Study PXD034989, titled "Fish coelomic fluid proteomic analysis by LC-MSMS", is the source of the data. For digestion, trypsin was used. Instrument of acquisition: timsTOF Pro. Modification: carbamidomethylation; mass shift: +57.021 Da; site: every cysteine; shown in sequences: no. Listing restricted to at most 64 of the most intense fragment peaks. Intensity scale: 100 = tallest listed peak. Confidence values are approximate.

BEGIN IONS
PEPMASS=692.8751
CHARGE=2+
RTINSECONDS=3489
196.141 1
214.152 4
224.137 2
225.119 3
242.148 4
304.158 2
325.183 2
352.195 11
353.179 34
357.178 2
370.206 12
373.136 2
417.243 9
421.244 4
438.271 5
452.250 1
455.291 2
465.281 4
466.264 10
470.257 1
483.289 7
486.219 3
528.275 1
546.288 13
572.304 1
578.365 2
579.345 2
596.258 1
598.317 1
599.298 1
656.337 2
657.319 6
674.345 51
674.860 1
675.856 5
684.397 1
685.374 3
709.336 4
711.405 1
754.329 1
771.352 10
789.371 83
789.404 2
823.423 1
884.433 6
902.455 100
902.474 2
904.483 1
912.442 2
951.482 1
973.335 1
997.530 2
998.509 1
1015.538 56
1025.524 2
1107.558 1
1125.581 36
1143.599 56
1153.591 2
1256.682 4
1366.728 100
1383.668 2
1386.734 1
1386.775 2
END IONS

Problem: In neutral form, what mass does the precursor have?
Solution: In daltons, 1383.736, from (m/z − 1.00728) × 2.

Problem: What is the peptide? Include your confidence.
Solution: QIQILDQELER
Match confidence: 0.99
Lower-ranked matches: none found

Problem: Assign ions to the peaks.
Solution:
214.152 a2+
224.137 b2-H2O+
225.119 b2-NH3+
242.148 b2+
304.158 y2+
352.195 b3-H2O+
353.179 b3-NH3+
357.178 int LDQ
370.206 b3+
373.136 int DQE
417.243 y3+
465.281 b4-H2O+
466.264 b4-NH3+
470.257 int QILD
483.289 b4+
486.219 int LDQE
528.275 y4-H2O+
546.288 y4+
572.304 y9++
578.365 b5-H2O+
579.345 b5-NH3+
656.337 y5-H2O+
657.319 y5-NH3+
674.345 y5+
711.405 b6+
771.352 y6-H2O+
789.371 y6+
884.433 y7-H2O+
902.455 y7+
951.482 b8-NH3+
997.530 y8-H2O+
998.509 y8-NH3+
1015.538 y8+
1125.581 y9-H2O+
1143.599 y9+
1256.682 y10+

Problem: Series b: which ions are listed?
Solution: b2, b3, b4 and b6.

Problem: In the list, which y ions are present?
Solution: y2, y3, y4, y5, y6, y7, y8, y9 and y10.